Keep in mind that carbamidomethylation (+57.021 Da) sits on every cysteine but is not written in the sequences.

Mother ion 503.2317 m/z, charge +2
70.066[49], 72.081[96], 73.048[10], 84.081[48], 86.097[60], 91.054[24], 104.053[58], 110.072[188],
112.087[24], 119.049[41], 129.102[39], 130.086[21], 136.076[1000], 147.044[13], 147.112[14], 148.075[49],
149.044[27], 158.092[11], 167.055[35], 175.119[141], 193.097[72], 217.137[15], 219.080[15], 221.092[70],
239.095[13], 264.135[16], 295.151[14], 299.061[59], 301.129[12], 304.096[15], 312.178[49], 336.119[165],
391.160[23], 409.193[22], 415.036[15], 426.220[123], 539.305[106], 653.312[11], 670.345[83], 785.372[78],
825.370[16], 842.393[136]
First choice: YGDMINHR
Certainty: high
Monoisotopic mass: 1004.4498 Da
Error: -0.9 ppm
Bonds covered: 7 of 7
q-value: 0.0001
Protein: Exoribonuclease 2 (rnb, Q8X7D6)
Residues: 502-509
Protein's organism: Escherichia coli
Precursor neutral mass: 1004.449 Da
Marked peaks: 86.097 imm L/I, 104.053 imm M, 110.072 imm H, 112.087 imm R-NH3, 136.076 imm Y, 158.092 y1-NH3, 175.119 y1, 193.097 a2, 221.092 b2, 295.151 y2-NH3, 304.096 GDM internal, 312.178 y2, 336.119 b3, 409.193 y3-NH3, 426.220 y3, 539.305 y4, 653.312 y5-NH3, 670.345 y5, 785.372 y6, 825.370 y7-NH3, 842.393 y7

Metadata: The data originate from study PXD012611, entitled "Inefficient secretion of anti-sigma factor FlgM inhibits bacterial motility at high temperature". Species sampled: Escherichia coli. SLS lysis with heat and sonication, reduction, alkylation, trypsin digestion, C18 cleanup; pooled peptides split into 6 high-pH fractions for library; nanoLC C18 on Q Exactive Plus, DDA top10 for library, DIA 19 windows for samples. Conditions of this sample: run type: fraction series; material: cells; pool: peptides of all growth temperatures (37°C and 42°C); extract: high pH reversed-phase peptide fraction. For digestion, trypsin was used.